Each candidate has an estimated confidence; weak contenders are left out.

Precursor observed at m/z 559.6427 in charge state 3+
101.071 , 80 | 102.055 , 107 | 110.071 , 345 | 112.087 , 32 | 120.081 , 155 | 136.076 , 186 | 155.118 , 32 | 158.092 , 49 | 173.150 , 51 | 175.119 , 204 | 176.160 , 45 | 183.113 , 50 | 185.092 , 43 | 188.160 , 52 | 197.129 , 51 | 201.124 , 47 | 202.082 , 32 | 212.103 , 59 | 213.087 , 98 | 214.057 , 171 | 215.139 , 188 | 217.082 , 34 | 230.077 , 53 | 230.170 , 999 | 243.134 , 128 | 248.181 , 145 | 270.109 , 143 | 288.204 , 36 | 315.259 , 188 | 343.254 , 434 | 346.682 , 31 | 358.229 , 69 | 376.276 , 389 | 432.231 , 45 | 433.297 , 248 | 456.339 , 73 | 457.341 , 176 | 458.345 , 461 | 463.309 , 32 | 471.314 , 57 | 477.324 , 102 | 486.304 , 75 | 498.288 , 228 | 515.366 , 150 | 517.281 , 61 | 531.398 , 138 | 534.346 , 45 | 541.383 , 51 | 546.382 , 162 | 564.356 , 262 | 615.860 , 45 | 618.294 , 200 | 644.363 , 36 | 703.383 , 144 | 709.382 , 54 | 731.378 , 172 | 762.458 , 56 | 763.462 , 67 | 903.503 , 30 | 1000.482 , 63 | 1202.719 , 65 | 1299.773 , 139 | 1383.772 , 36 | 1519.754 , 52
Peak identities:
376.28	y1
477.32	y2
564.36	y3
432.23	b2
618.29	b4
731.38	b5
1000.48	b8
703.38	a5
102.06	Imm-E
230.17	cleaved tag
Suggested sequence: [+229.1629]-SDEGLPDGLSTK[+229.1629], 0.90
Mods: a TMT 6/10/11-plex tag on the N-terminus and a TMT 6/10/11-plex tag on K12
Calculated mass: 1675.9034 Da
Precursor error: +1.7 ppm
Cleavages seen: 7 of 11
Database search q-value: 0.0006
Protein match: RING finger protein 214 (RNF214, Q8ND24)
Position in protein: 27-38
Protein's organism: Homo sapiens
Measured neutral mass: 1675.906 Da
Order not shown by the fragments: S1-D2, E3-G4, P6-G8

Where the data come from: The sample was prepared from Homo sapiens. Sample details: material: esophageal biopsy; multiplexed: Barrett's esophagus, paired adjacent normal and non-Barrett's control biopsies. Protease for the digest: trypsin. The data come from Q Exactive HF-X. The peak lists were processed by MaxQuant, which moves fragments of known charge to their 1+ m/z.